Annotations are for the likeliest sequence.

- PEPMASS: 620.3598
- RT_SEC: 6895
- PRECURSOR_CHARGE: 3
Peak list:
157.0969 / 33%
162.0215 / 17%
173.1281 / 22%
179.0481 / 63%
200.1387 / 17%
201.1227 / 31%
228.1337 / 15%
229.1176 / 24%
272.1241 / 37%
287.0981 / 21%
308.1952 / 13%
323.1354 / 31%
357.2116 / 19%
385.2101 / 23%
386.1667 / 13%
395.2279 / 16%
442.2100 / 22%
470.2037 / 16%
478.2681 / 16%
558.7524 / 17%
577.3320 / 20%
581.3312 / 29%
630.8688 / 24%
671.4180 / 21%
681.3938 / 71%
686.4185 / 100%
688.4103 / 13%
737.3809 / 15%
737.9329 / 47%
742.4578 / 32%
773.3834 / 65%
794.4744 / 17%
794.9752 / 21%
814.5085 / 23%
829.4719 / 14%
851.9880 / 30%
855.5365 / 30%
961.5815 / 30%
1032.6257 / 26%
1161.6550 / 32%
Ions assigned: 686.4185 = y6, 814.5085 = y7 +K, 961.5815 = y8 +F, 1032.6257 = y9 +A, 1161.6550 = y10 +E, 581.3312 = y10(2+), 630.8688 = y11(2+) +V, 681.3938 = y12(2+) +T, 737.9329 = y13(2+) +I, 794.4744 = y14(2+) +L, 851.9880 = y15(2+) +D, 157.0969 = b1 +[Carbamyl]-L, 272.1241 = b2 +D, 385.2101 = b3 +L, 357.2116 = a3, 173.1281 = int TV-CO, 201.1227 = int TV, 229.1176 = int DL, 794.9752 = y14(2+) 13C
Rank 1: [Carbamyl]-LDLITVEAFKPILSTR
Confidence: high
Other candidates: nothing close
Chemical formula: C85H143N21O25
Calculated monoisotopic mass: 1858.0564 Da
Precursor mass error: +0.6 ppm
Explained intensity: 57%
Bond coverage: 10 of 15
Protein match: Proteasome assembly chaperone 1 (PSMG1, O95456)
Position in protein: 242-257
Species: Homo sapiens
Order taken from the database: P11-R16

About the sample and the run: Organism of origin: Homo sapiens. Sample details: strain: NB4; material: cells; medium: RPMI-1640; method: label-free nanoLC-MS/MS, Q Exactive, Top10 HCD. Proteins were cut into peptides with trypsin. Fragmentation used: HCD.